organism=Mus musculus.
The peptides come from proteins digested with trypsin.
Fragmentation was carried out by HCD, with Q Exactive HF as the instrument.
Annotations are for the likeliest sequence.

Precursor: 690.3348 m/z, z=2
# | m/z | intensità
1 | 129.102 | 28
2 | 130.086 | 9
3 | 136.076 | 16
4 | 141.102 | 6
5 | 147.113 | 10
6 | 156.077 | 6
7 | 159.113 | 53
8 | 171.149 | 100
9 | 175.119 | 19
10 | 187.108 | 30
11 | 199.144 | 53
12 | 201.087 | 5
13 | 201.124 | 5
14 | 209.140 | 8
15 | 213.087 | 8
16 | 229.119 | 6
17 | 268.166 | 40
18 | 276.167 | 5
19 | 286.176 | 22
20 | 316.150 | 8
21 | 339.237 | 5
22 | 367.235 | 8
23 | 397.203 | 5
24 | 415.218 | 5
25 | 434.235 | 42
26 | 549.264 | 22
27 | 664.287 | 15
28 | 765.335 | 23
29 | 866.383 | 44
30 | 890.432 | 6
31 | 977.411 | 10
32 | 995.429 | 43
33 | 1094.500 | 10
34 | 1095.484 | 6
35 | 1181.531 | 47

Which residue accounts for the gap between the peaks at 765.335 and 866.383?
A gap of 101.048 fits threonine (T), residue mass 101.048.

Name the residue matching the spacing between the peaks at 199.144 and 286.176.
Taking the difference yields 87.032, in agreement with serine (S), residue mass 87.032.

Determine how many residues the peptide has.
13 residues in total.

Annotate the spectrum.
| m/z | ion |
|---|---|
| 171.149 | a2+ |
| 159.113 | internal VS-CO |
| 199.144 | b2+ |
| 1181.531 | y11+ |
| 866.383 | y8+ |
| 995.429 | y9+ |
| 434.235 | y4+ |
| 268.166 | b3-H2O+ |
| 187.108 | internal VS |
| 765.335 | y7+ |
| 286.176 | b3+ |
| 549.264 | y5+ |
| 175.119 | y1+ |
| 664.287 | y6+ |
| 1094.500 | y10+ |
| 977.411 | y9-H2O+ |
| 316.150 | internal SVE |
| 367.235 | b4-H2O+ |
| 229.119 | internal VE |
| 276.167 | y2+ |
| 415.218 | internal VSVE |
| 201.124 | internal VE-CO |

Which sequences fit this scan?
VVSVETTDDGTTR (99%)

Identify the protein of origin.
Catenin delta-1 (Ctnnd1, P30999), residues 123 to 135; the same sequence is also encoded elsewhere (other genes: 1).